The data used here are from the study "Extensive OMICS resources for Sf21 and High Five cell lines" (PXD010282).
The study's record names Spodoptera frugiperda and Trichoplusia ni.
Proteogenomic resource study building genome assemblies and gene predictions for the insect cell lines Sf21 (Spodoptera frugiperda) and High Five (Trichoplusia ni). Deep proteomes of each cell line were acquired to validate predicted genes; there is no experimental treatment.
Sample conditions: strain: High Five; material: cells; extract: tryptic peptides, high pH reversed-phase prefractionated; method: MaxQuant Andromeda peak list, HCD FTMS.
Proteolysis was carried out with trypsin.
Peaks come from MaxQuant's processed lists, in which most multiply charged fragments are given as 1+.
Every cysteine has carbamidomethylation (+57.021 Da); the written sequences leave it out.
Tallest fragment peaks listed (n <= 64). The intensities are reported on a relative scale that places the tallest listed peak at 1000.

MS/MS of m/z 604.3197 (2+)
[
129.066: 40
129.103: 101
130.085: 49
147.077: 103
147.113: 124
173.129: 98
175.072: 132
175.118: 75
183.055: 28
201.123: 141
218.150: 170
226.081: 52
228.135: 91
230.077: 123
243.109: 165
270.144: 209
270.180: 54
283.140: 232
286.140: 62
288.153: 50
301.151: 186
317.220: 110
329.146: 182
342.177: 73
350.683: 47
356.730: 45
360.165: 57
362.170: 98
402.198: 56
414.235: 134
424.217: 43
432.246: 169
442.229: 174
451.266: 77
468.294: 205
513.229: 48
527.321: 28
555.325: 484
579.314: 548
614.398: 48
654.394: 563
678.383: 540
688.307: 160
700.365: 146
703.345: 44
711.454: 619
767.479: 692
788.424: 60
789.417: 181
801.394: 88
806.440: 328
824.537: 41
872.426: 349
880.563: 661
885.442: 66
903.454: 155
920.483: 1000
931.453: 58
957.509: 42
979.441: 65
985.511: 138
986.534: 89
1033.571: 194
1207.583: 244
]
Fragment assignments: y1-H2O (129.10) | y1-NH3 (130.09) | a2 (147.08) | y1 (147.11) | b2 (175.07) | y2-NH3 (201.12) | y2 (218.15) | b3-H2O (270.14) | DVA internal (286.14) | b3 (288.15) | y3 (317.22) | NQV internal (342.18) | VFD internal (362.17) | b4 (402.20) | y4-H2O (414.24) | y4 (432.25) | b5-NH3 (513.23) | y5 (579.31) | y6 (678.38) | y7-H2O (788.42) | y7-NH3 (789.42) | y7 (806.44) | y8-NH3 (903.45) | y8 (920.48) | y9 (1033.57)
Best hit: SSINQVFDVAK
Certainty: firm
Modifications: none
Precursor mass error: +0.3 ppm
Protein match: Anaphase-promoting complex subunit 4 (LOC113508349, A0A7E5X3W9)
Location: 539-549
Species: Trichoplusia ni
Order not fixed by the main ion series: none